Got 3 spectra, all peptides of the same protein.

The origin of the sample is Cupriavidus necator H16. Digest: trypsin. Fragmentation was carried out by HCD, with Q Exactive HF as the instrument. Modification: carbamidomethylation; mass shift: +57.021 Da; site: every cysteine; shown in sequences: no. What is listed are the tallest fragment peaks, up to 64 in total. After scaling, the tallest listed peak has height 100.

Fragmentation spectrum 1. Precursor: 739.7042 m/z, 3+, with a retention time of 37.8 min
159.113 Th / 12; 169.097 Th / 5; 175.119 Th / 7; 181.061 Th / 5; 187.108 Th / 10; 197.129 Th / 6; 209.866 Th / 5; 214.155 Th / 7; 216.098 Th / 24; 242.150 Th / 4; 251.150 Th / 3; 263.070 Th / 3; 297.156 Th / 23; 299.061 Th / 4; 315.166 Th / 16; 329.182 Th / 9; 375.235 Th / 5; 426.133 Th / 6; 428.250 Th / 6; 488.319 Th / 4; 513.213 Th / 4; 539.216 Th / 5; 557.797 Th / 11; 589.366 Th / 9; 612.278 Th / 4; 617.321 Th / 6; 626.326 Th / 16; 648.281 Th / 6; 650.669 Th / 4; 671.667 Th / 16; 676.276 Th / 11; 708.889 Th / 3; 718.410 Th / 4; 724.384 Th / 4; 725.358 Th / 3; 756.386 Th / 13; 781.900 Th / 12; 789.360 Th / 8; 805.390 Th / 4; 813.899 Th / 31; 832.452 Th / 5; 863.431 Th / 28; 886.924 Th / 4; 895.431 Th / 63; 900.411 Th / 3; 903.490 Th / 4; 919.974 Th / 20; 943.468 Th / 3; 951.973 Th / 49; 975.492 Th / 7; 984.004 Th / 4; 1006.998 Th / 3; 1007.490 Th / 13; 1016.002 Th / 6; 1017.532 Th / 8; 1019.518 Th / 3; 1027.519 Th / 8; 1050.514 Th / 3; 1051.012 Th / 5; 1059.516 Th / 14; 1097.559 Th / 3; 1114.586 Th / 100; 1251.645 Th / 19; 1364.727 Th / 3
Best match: VSQLYDM[Oxidation]IHPNANETLTVR - 0.99
What each peak is: 159.11 a2 | 169.10 b2-H2O | 175.12 y1 | 187.11 b2 | 214.16 internal QL-CO | 216.10 internal SQ | 242.15 internal QL | 251.15 internal IH | 263.07 internal DM[Oxidation] | 297.16 b3-H2O | 315.17 b3 | 329.18 internal SQL | 375.24 y3 | 426.13 internal YDM[Oxidation] | 428.25 b4 | 488.32 y4 | 513.21 internal DM[Oxidation]IH | 539.22 internal LYDM[Oxidation] | 557.80 y10²⁺ | 589.37 y5 | 617.32 y11-H2O²⁺ | 626.33 y11²⁺ | 718.41 y6 | 724.38 y13-CH4SO²⁺ | 756.39 y13²⁺ | 781.90 y14-CH4SO²⁺ | 805.39 y14-NH3²⁺ | 813.90 y14²⁺ | 832.45 y7 | 863.43 y15-CH4SO²⁺ | 886.92 y15-NH3²⁺ | 895.43 y15²⁺ | 903.49 y8 | 919.97 y16-CH4SO²⁺ | 943.47 y16-NH3²⁺ | 951.97 y16²⁺ | 984.00 y17-CH4SO²⁺ | 1007.00 y17-H2O²⁺ | 1007.49 y17-NH3²⁺ | 1016.00 y17²⁺ | 1017.53 y9 | 1027.52 y18-CH4SO²⁺ | 1050.51 y18-H2O²⁺ | 1051.01 y18-NH3²⁺ | 1059.52 y18²⁺ | 1097.56 y10-NH3 | 1114.59 y10 | 1251.65 y11 | 1364.73 y12

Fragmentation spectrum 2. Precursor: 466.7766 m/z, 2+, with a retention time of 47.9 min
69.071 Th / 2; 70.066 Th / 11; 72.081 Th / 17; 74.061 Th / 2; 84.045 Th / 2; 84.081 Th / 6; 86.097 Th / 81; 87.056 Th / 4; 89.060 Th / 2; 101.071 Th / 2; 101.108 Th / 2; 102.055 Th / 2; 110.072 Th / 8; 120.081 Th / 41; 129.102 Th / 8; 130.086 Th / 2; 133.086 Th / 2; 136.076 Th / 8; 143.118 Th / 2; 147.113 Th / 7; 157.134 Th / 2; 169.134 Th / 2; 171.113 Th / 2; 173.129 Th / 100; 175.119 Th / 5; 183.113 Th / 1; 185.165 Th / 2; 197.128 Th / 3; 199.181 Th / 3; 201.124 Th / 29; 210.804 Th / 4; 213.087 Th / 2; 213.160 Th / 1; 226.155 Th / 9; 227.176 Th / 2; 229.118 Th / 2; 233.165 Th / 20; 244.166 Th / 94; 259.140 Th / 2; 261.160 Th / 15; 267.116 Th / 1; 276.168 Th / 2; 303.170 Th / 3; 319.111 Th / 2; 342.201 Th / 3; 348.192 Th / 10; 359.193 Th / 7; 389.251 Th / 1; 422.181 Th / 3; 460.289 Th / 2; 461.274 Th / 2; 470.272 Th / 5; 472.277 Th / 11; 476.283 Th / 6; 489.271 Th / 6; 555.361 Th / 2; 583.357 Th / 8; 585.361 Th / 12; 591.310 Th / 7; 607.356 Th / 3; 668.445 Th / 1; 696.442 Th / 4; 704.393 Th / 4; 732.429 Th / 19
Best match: SLFIIDPK - 0.99
What each peak is: 70.07 imm(P) | 84.08 imm(K-NH3) | 86.10 imm(L/I) | 101.11 imm(K) | 120.08 imm(F) | 129.10 y1-H2O | 130.09 y1-NH3 | 147.11 y1 | 173.13 a2 | 183.11 b2-H2O | 199.18 internal II-CO | 201.12 b2 | 213.09 internal DP | 226.16 y2-H2O | 227.18 internal II | 229.12 internal ID | 233.17 internal LF-CO | 244.17 y2 | 261.16 internal LF | 342.20 internal IID | 348.19 b3 | 359.19 y3 | 461.27 b4 | 472.28 y4 | 489.27 internal FIID | 585.36 y5 | 732.43 y6
Likely interfering peptide: RDVVILLDSITR [z=3] - 175.12 y1 | 276.17 y2 | 389.25 y3 | 470.27 b4 | 476.28 y4 | 583.36 b5 | 591.31 y5 | 696.44 b6 | 704.39 y6

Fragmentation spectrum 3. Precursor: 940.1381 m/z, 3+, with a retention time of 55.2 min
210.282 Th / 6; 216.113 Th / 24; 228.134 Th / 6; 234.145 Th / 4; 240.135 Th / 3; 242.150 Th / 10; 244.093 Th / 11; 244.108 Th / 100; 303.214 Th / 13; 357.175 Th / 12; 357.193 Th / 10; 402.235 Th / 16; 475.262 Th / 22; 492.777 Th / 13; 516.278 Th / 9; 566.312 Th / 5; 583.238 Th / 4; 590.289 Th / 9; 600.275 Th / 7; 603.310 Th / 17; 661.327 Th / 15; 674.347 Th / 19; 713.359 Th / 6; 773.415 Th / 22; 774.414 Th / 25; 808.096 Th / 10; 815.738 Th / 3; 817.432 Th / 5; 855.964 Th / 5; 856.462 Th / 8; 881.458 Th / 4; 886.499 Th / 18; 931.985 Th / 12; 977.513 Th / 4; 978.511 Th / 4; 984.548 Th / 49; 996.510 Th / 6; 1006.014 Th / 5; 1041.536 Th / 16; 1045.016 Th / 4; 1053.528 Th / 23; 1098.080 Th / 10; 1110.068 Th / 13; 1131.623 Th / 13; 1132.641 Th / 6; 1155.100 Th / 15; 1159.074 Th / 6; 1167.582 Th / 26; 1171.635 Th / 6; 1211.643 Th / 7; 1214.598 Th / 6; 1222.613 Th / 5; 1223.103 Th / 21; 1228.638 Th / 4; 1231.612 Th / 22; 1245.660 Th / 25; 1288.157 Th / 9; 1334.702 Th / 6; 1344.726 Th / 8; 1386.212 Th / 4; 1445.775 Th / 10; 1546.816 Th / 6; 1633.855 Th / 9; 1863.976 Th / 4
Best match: GWIQDINETQSTTVNFPILADGDRK - 0.99
What each peak is: 216.11 a2 | 228.13 internal IN | 242.15 internal IQ | 244.09 internal QD | 244.11 b2 | 303.21 y2 | 357.18 internal IQD | 357.19 b3 | 475.26 y4 | 492.78 y9²⁺ | 566.31 y10²⁺ | 590.29 y5 | 600.28 b5 | 661.33 y6 | 713.36 b6 | 774.41 y7 | 817.43 y15²⁺ | 881.46 y16²⁺ | 931.99 y17²⁺ | 984.55 y9 | 996.51 y18²⁺ | 1045.02 y19-NH3²⁺ | 1053.53 y19²⁺ | 1110.07 y20²⁺ | 1131.62 y10 | 1159.07 y21-NH3²⁺ | 1167.58 y21²⁺ | 1222.61 y22-H2O²⁺ | 1223.10 y22-NH3²⁺ | 1228.64 y11-NH3 | 1231.61 y22²⁺ | 1245.66 y11 | 1288.16 y23²⁺ | 1344.73 y12 | 1445.78 y13 | 1546.82 y14 | 1633.86 y15
Likely interfering peptide: SDKPVVVVGSM[Oxidation]RPGTALGADGALNLYDAVLVASNPASK [z=4] - 234.15 y2 | 402.24 y4 | 516.28 y5 | 603.31 y6 | 674.35 y7 | 773.42 y8 | 886.50 y9 | 1171.64 y12 | 1334.70 y13

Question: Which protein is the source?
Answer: Peroxiredoxin (H16_A2819, Q0K7X4).

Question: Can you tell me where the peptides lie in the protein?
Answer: GWIQDINETQSTTVNFPILADGDRK (79-103), VSQLYDMIHPNANETLTVR (104-122), SLFIIDPK (123-130).

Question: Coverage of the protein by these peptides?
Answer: 52 out of 212 residues (25%).